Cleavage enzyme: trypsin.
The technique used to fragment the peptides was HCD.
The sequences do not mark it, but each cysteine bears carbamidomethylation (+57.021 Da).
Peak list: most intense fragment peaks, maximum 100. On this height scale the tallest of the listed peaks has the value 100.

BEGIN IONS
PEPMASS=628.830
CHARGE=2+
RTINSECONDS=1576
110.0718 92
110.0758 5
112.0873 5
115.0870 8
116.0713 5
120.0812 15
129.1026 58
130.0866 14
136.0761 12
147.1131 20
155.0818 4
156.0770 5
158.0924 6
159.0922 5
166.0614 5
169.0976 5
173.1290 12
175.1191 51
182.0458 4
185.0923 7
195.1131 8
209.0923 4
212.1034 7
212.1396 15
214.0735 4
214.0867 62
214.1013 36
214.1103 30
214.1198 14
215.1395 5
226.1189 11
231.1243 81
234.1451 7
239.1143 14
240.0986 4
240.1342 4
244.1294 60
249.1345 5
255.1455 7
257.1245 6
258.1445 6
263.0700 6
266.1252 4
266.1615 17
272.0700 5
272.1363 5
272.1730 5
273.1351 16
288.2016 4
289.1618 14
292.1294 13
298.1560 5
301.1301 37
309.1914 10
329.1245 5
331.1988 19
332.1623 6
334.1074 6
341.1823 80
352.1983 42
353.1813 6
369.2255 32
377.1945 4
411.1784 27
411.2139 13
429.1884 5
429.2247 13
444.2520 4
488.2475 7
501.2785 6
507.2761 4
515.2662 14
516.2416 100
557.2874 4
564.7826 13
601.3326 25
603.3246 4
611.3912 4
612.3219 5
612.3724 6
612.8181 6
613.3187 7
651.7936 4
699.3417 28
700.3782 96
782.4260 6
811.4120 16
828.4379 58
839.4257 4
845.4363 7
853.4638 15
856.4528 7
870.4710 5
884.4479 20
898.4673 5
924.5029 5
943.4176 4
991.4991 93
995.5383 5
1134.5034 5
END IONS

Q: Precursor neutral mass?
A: M = (m/z − 1.00728) × 2 = 1255.645 Da.

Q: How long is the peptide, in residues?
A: 10 residues in total.

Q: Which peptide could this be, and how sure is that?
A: KHYQPYAPPR [very strong]

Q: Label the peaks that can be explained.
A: 110.0718 -> imm H | 112.0873 -> imm R-NH3 | 136.0761 -> imm Y | 158.0924 -> y1-NH3 | 175.1191 -> y1 | 249.1345 -> b2-NH3 | 255.1455 -> y2-NH3 | 266.1615 -> b2 | 272.1730 -> y2 | 332.1623 -> PYA internal | 352.1983 -> y3-NH3 | 369.2255 -> y3 | 411.2139 -> b3-H2O | 429.1884 -> HYQ internal | 429.2247 -> b3 | 557.2874 -> b4 | 564.7826 -> y9++ | 603.3246 -> y5 | 700.3782 -> y6 | 811.4120 -> y7-NH3 | 828.4379 -> y7 | 991.4991 -> y8

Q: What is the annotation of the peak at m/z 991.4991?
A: m/z 991.4991: y8, the last 8 residues (YQPYAPPR), charge 1+.

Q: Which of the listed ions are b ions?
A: b2, b3 and b4.

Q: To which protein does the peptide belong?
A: T-cell-specific surface glycoprotein CD28 (CD28, P10747, Homo sapiens), residues 204 to 213.